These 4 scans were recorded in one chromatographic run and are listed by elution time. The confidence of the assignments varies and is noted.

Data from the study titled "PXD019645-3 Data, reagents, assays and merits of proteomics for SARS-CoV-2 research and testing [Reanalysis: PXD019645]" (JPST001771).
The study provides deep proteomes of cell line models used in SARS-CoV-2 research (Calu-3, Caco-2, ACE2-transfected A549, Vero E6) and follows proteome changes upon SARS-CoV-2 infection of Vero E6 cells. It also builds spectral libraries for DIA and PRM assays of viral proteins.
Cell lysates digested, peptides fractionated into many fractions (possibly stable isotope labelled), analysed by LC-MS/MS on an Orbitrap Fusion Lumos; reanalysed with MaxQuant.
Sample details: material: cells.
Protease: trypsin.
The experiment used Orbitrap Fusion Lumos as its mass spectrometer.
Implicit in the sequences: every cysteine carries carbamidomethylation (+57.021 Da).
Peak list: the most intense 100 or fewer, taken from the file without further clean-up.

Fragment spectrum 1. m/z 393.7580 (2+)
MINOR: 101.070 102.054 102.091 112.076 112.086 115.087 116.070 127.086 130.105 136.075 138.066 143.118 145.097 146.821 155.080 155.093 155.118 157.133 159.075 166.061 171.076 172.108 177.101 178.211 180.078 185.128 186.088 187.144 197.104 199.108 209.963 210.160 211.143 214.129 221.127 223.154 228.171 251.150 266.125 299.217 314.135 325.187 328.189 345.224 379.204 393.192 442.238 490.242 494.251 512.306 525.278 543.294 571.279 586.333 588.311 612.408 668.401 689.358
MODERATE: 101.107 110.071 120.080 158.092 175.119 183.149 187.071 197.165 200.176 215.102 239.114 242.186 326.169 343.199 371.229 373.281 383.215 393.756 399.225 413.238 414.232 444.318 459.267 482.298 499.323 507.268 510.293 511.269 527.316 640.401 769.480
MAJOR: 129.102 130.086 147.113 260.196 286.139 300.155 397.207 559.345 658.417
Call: KVDALLK
Confidence in the match: 99%
Not ruled out: none
Modified residues: none; Monoisotopic mass: 785.5011 Da; Observed mass: 785.501 Da; Residues whose order the peaks leave open: none
Interpreted peaks: 129.102 [y1-H2O] | 147.113 [y1] | 658.417 [y6] | 130.086 [y1-NH3] | 286.139 [internal VDA] | 300.155 [internal DAL] | 260.196 [y2] | 559.345 [y5] | 397.207 [b4-NH3] | 399.225 [internal VDAL] | 499.323 [a5] | 444.318 [y4] | 527.316 [b5] | 510.293 [b5-NH3] | 326.169 [b3-NH3] | 414.232 [b4] | 393.756 [precursor^2] | 242.186 [y2-H2O] | 373.281 [y3] | 200.176 [a2] | 413.238 [internal DALL] | 101.107 [a1] | 343.199 [b3] | 640.401 [b6] | 211.143 [b2-NH3] | 612.408 [a6] | 130.105 [y1-H2O+i] | 325.187 [b3-H2O] | 210.160 [b2-H2O] | 228.171 [b2] | 199.108 [b4-NH3^2]

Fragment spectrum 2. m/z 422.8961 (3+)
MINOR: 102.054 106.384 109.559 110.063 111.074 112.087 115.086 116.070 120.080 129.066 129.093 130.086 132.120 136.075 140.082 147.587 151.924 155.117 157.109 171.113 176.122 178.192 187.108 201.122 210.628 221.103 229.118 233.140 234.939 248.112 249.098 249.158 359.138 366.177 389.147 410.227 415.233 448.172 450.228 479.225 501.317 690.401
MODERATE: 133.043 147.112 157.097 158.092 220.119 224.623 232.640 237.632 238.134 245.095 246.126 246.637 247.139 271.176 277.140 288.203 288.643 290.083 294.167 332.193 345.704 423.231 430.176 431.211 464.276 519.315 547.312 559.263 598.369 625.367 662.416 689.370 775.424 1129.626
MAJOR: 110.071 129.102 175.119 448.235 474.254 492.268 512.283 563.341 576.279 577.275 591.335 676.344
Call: HRPTVVECLR
Confidence in the match: 99%
Not ruled out: none
Modified residues: only the fixed ones; Monoisotopic mass: 1265.6663 Da; Observed mass: 1265.666 Da; Residues whose order the peaks leave open: P3-T4
Interpreted peaks: 577.275 [y4] | 563.341 [a5] | 676.344 [y5] | 591.335 [b5] | 448.235 [y3] | 110.071 [immonium H] | 175.119 [y1] | 492.268 [b4] | 474.254 [b4-H2O] | 277.140 [b2-NH3] | 294.167 [b2] | 246.637 [b4^2] | 559.263 [y4-H2O] | 237.632 [b4-H2O^2] | 1129.626 [y9] | 288.203 [y2] | 158.092 [y1-NH3] | 271.176 [y2-NH3] | 133.043 [immonium C(cam)] | 431.211 [y3-NH3] | 247.139 [b4^2+i] | 290.083 [internal EC] | 345.704 [b6^2] | 238.134 [b4-H2O^2+i] | 224.623 [y3^2] | 464.276 [a4] | 102.054 [immonium E] | 112.087 [immonium R-NH3] | 147.587 [b2^2] | 690.401 [b6] | 201.122 [internal TV] | 410.227 [b7^2] | 229.118 [internal VE] | 157.109 [y1-H2O] | 111.074 [immonium H+i] | 389.147 [internal VEC] | 187.108 [b3-H2O^2] | 176.122 [y1+i]

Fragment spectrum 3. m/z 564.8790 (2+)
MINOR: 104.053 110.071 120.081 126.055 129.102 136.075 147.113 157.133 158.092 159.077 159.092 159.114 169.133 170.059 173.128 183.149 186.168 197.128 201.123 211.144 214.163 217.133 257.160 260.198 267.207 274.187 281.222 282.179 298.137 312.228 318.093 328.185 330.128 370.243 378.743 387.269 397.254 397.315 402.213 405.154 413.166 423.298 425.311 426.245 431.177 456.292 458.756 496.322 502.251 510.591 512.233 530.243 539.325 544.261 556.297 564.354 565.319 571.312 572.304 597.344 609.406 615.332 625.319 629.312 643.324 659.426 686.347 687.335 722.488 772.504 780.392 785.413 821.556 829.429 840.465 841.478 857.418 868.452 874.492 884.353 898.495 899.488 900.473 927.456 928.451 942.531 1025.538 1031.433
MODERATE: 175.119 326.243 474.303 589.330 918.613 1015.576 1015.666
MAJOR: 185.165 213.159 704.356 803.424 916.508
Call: LPPVLLVHLK
Confidence in the match: 55%
Not ruled out: LPPVLVLHLK (35%)
More than one peptide fits the precursor and some of the fragments.
Observed mass: 1127.743 Da
Interpreted peaks for the first candidate: 918.613 [y8] | 1015.666 [y9] | 183.149 [a2] | 397.254 [y3] | 211.144 [b2] | 722.488 [y6] | 147.113 [y1] | 129.102 [y1-H2O] | 496.322 [y4] | 609.406 [y5] | 110.071 [immonium H] | 260.198 [y2] | 821.556 [y7]

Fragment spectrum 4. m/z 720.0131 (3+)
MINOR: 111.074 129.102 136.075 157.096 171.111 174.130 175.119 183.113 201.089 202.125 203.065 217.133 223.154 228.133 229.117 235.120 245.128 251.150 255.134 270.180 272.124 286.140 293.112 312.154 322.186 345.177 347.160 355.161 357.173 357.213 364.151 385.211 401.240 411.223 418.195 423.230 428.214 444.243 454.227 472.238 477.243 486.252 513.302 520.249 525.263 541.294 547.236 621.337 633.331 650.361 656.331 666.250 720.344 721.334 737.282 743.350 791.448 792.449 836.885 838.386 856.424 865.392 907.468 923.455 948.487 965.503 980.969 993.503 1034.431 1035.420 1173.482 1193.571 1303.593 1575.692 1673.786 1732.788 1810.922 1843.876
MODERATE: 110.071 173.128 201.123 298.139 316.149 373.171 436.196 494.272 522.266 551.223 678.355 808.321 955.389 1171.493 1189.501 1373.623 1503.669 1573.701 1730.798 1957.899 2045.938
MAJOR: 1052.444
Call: ISDLGVAEALHPFAADDTCR
Confidence in the match: 99%
Not ruled out: none
Modified residues: only the fixed ones; Monoisotopic mass: 2157.0161 Da; Observed mass: 2157.017 Da; Residues whose order the peaks leave open: I1-S2, A7-E8, A9-L10, T18-C19
Interpreted peaks: 1052.444 [y9] | 1189.501 [y10] | 316.149 [b3] | 1573.701 [y14] | 436.196 [y3] | 298.139 [b3-H2O] | 1171.493 [y10-H2O] | 201.123 [b2] | 110.071 [immonium H] | 551.223 [y4] | 955.389 [y8] | 1373.623 [y12] | 808.321 [y7] | 373.171 [internal SDLG] | 1957.899 [y18] | 173.128 [a2] | 737.282 [y6] | 272.124 [internal AEA] | 286.140 [internal DLG] | 1035.420 [y9-NH3] | 865.392 [y16^2] | 322.186 [internal ALH] | 175.119 [y1] | 235.120 [internal HP] | 229.117 [internal DL] | 129.102 [internal GV-CO] | 251.150 [internal LH] | 183.113 [b2-H2O] | 228.133 [internal GVA] | 171.111 [internal LG] | 270.180 [internal LGV] | 202.125 [b2+i] | 357.173 [internal GVAE] | 203.065 [internal SD] | 223.154 [internal LH-CO] | 666.250 [y5] | 411.223 [b4-H2O] | 157.096 [internal GV] | 217.133 [internal PF-CO] | 486.252 [b5] | 1034.431 [y9-H2O] | 111.074 [immonium H+i] | 174.130 [a2+i] | 836.885 [y15^2] | 245.128 [internal PF]